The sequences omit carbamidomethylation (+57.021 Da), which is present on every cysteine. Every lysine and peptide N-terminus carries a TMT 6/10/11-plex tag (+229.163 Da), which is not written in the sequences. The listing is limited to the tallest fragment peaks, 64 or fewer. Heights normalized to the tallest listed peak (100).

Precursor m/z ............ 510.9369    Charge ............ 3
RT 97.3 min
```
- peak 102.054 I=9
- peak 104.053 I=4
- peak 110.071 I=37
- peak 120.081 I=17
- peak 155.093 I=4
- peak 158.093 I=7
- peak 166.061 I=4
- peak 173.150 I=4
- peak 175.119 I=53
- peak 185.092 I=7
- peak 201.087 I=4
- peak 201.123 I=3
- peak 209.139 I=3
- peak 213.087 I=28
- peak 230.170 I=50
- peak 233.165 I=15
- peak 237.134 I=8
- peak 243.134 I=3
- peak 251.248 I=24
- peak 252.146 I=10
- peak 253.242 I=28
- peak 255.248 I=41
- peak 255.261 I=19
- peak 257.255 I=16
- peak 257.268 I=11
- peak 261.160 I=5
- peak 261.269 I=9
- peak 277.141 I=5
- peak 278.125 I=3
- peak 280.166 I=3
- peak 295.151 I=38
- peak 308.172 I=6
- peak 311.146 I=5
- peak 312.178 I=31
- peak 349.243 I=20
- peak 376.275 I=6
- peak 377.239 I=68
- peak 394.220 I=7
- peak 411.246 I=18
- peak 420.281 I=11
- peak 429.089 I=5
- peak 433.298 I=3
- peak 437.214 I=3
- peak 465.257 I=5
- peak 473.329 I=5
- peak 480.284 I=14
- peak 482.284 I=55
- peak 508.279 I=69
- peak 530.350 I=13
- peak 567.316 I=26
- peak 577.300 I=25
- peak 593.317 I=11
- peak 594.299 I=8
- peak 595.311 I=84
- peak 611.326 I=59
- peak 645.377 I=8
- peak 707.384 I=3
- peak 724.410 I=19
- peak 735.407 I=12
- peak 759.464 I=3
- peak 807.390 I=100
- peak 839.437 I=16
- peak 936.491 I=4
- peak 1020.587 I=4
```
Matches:
- FMSPDIEAVHR (confidence 99%)
PTMs: only the fixed ones | Theoretical neutral mass: 1529.7863 Da | Precursor error: +1.7 ppm | Matched intensity: 77% | Taxon: Cyprinodon variegatus | Residues whose order the peaks leave open: none
Interpreted peaks:
```
- peak 102.054 I=9 <Imm-E>
- peak 104.053 I=4 <Imm-M>
- peak 110.071 I=37 <Imm-H>
- peak 120.081 I=17 <Imm-F>
- peak 155.093 I=4 <?>
- peak 158.093 I=7 <y1-NH3>
- peak 166.061 I=4 <?>
- peak 173.150 I=4 <?>
- peak 175.119 I=53 <y1>
- peak 185.092 I=7 <internal-SP>
- peak 201.087 I=4 <internal-EA>
- peak 201.123 I=3 <?>
- peak 209.139 I=3 <internal-VH-CO>
- peak 213.087 I=28 <internal-PD>
- peak 230.170 I=50 <cleaved tag>
- peak 233.165 I=15 <?>
- peak 237.134 I=8 <internal-VH>
- peak 243.134 I=3 <internal-IE>
- peak 251.248 I=24 <?>
- peak 252.146 I=10 <?>
- peak 253.242 I=28 <?>
- peak 255.248 I=41 <?>
- peak 255.261 I=19 <?>
- peak 257.255 I=16 <?>
- peak 257.268 I=11 <?>
- peak 261.160 I=5 <?>
- peak 261.269 I=9 <?>
- peak 277.141 I=5 <?>
- peak 278.125 I=3 <?>
- peak 280.166 I=3 <?>
- peak 295.151 I=38 <y2-NH3>
- peak 308.172 I=6 <internal-AVH>
- peak 311.146 I=5 <?>
- peak 312.178 I=31 <y2>
- peak 349.243 I=20 <a1>
- peak 376.275 I=6 <?>
- peak 377.239 I=68 <b1>
- peak 394.220 I=7 <y3-NH3>
- peak 411.246 I=18 <y3>
- peak 420.281 I=11 <?>
- peak 429.089 I=5 <?>
- peak 433.298 I=3 <?>
- peak 437.214 I=3 <internal-EAVH>
- peak 465.257 I=5 <y4-NH3>
- peak 473.329 I=5 <?>
- peak 480.284 I=14 <a2>
- peak 482.284 I=55 <y4>
- peak 508.279 I=69 <b2>
- peak 530.350 I=13 <?>
- peak 567.316 I=26 <a3>
- peak 577.300 I=25 <b3-H2O>
- peak 593.317 I=11 <y5-H2O>
- peak 594.299 I=8 <y5-NH3>
- peak 595.311 I=84 <b3>
- peak 611.326 I=59 <y5>
- peak 645.377 I=8 <?>
- peak 707.384 I=3 <y6-NH3>
- peak 724.410 I=19 <y6>
- peak 735.407 I=12 <?>
- peak 759.464 I=3 <?>
- peak 807.390 I=100 <b5>
- peak 839.437 I=16 <y7>
- peak 936.491 I=4 <y8>
- peak 1020.587 I=4 <?>
```

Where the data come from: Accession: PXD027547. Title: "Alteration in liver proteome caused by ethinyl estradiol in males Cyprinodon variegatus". This sample is of Cyprinodon variegatus origin. Sample conditions: run type: fraction series; material: liver; sex: male; TMT mix: 5 ethinyl estradiol 100 ng/L pools and 5 solvent control (DMSO) pools; time: 7 days exposure. Protein digestion was performed with trypsin. Data acquired on LTQ Orbitrap Elite.